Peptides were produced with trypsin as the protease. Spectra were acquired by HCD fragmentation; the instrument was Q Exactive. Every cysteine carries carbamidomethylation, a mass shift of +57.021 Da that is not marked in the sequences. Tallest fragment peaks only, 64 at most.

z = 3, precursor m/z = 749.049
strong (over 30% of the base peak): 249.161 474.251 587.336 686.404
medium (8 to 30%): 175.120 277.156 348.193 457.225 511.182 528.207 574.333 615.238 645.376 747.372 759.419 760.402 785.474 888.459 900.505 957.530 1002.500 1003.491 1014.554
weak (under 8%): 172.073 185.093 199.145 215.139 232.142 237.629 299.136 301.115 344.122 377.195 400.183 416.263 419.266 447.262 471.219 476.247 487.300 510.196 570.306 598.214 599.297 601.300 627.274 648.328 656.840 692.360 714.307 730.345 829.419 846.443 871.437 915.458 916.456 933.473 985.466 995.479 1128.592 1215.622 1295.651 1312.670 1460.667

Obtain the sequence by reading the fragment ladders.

With a charge of 3+, the precursor at m/z 749.049 amounts to 2244.125 Da as a neutral molecule.

y series, C-terminal end first, starting from the mass of water plus a proton (19.018):
y1 175.120: +156.102 = R
y3 377.195: +202.075 = a gap consistent with A + M, or D + S
y4 474.251: +97.056 = P
y5 587.336: +113.085 = L/I
y6 686.404: +99.068 = V
y7 785.474: +99.070 = V
y8 900.505: +115.031 = D
y9 957.530: +57.025 = G
y10 1014.554: +57.024 = G
y11 1128.592: +114.038 = N
y12 1215.622: +87.030 = S
y13 1312.670: +97.048 = P
MH+ exceeds the last y ion by 932.46, corresponding to a gap, not read here

b series (read from the N-terminus; start 1.007, a proton):
b2 277.156: +276.149 = a gap consistent with L/I + Y
b3 348.193: +71.037 = A
b4 447.262: +99.069 = V
b ion 747.372: +300.110 = a gap consistent with H + Y, or N + W
b ion 846.443: +99.071 = V
b ion 933.473: +87.030 = S
b ion 1460.667: +527.194 = a gap, not read here

That gives {276.149}AV{300.110}VSPSNGGDVVLP{202.075}R; these steps do not settle the rest. Read L as L or I.

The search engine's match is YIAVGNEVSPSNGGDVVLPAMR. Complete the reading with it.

276.149: YI, 276.147 by calculation
300.110: GNE, 300.107 by calculation
202.075: AM, 202.078 by calculation
Whole peptide: calculated 2244.121 Da, measured 2244.125.

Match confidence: 0.99
Matched peaks:
686.404 → y6
474.251 → y4
587.336 → y5
249.161 → a2
785.474 → y7
277.156 → b2
528.207 → internal PSNGGD
348.193 → b3
1014.554 → y10
457.225 → y4-NH3
175.120 → y1
900.505 → y8
957.530 → y9
747.372 → b7
933.473 → b9
846.443 → b8
400.183 → internal VGNE
656.840 → y13^2
1215.622 → y12
730.345 → b7-NH3
1312.670 → y13
829.419 → b8-NH3
237.629 → y4^2
447.262 → b4
301.115 → internal GNE
185.093 → internal SP
1128.592 → y11
344.122 → internal NGGD
419.266 → a4
299.136 → internal PSN
916.456 → b9-H2O M+1
648.328 → y13-NH3^2
570.306 → y5-NH3
915.458 → b9-H2O
199.145 → internal VV
1460.667 → b15
871.437 → y17^2
1295.651 → y13-NH3
377.195 → y3
601.300 → b6-NH3
172.073 → internal GN